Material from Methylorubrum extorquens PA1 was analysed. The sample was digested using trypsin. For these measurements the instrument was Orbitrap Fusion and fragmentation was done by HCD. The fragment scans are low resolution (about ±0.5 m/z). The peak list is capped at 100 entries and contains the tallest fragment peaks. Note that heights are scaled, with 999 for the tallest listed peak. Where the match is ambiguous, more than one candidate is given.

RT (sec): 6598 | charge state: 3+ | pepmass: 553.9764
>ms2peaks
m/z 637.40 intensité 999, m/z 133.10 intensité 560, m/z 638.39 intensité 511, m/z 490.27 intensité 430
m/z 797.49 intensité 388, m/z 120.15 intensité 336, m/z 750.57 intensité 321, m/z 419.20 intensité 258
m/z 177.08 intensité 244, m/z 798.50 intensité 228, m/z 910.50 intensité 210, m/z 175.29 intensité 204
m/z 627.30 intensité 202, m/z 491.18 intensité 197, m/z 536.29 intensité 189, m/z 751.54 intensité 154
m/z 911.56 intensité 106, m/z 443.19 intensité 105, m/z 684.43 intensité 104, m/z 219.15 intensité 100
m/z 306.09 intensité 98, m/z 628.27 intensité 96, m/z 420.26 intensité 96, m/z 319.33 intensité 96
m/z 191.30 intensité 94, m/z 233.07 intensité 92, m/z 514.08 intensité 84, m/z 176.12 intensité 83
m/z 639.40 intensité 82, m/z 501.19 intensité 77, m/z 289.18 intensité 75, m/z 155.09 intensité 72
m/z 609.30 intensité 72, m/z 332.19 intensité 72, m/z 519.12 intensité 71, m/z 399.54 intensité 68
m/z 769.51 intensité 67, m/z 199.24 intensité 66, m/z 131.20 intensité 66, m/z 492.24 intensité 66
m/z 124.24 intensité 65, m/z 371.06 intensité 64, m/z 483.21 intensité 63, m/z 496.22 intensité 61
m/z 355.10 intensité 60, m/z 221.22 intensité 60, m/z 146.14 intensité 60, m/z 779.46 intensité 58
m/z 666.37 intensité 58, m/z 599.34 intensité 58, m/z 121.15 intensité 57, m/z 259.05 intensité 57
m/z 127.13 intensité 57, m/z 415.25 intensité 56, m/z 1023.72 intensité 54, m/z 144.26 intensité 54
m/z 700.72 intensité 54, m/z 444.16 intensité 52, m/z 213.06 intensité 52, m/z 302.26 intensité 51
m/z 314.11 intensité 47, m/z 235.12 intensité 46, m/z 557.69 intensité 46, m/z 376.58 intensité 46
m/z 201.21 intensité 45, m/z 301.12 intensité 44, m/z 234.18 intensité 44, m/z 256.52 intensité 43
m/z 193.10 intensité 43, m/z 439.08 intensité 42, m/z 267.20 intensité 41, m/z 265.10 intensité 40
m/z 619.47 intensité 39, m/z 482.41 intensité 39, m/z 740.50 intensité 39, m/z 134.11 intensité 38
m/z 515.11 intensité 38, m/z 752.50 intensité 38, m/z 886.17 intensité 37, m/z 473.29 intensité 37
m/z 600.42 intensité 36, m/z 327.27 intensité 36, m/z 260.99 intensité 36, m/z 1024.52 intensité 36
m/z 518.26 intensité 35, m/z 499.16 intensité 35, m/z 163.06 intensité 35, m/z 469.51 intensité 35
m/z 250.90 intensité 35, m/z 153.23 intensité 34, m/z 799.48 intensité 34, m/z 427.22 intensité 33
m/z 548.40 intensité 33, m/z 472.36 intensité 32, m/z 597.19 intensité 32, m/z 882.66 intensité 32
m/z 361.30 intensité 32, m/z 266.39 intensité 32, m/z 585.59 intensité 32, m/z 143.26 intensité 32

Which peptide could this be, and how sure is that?
1. IPDTEALGIIFALMR	almost certain

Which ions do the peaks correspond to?
637.40	y5
638.39	y5 13C
490.27	y4
797.49	b8
120.15	immonium F
750.57	y6
419.20	y3
798.50	b8 13C
910.50	b9
175.29	y1
627.30	b6
751.54	y6 13C
911.56	b9 13C
306.09	y2
628.27	b6 13C
420.26	y3 13C
319.33	y5++
1023.72	b10
740.50	b7
1024.52	b10 13C
427.22	b4

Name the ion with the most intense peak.
The annotation at m/z 637.40 is y5, which stands for the last 5 residues (FALMR), charge 1+.